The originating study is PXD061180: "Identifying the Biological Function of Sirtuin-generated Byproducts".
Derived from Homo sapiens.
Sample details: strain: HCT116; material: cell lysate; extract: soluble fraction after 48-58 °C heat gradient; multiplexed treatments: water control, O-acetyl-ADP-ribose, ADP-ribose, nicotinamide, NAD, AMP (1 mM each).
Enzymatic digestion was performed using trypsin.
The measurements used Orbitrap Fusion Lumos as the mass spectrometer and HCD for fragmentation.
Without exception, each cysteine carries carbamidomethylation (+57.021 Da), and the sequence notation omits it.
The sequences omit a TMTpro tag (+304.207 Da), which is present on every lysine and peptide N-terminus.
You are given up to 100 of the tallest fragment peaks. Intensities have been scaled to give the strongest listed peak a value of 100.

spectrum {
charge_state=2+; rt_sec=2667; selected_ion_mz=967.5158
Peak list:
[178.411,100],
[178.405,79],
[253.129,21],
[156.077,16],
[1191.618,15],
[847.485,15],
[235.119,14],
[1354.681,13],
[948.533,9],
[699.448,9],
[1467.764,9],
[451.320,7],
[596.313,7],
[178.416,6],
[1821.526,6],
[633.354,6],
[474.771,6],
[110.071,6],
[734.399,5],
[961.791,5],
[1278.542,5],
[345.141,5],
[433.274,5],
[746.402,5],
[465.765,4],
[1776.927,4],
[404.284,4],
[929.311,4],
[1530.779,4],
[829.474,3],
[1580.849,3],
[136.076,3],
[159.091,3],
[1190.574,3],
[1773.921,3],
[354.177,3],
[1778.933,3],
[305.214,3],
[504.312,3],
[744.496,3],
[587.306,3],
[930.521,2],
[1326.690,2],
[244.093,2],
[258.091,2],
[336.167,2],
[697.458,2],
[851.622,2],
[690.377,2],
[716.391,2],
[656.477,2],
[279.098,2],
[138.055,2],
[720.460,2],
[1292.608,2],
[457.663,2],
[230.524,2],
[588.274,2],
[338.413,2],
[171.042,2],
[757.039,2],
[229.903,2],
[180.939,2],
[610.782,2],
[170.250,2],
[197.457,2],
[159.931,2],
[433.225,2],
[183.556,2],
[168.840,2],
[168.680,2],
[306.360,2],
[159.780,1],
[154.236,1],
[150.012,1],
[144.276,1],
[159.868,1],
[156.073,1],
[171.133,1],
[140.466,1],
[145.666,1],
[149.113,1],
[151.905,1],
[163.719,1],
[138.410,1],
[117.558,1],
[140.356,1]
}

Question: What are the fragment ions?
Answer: 156.077 (y1); 253.129 (y2); 354.177 (y3); 433.274 (b1); 504.312 (b2); 633.354 (b3); 734.399 (b4); 847.485 (b5); 948.533 (b6); 1191.618 (b8); 1354.681 (b9); 1467.764 (b10); 1580.849 (b11); 235.119 (y2-H2O); 336.167 (y3-H2O); 716.391 (b4-H2O); 829.474 (b5-H2O); 930.521 (b6-H2O); 1326.690 (a9); 345.141 (internal TQD); 110.071 (H immonium); 136.076 (Y immonium); 305.214 (whole tag)

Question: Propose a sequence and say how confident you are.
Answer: QAETLTQDYIITPH
Match probability: 0.99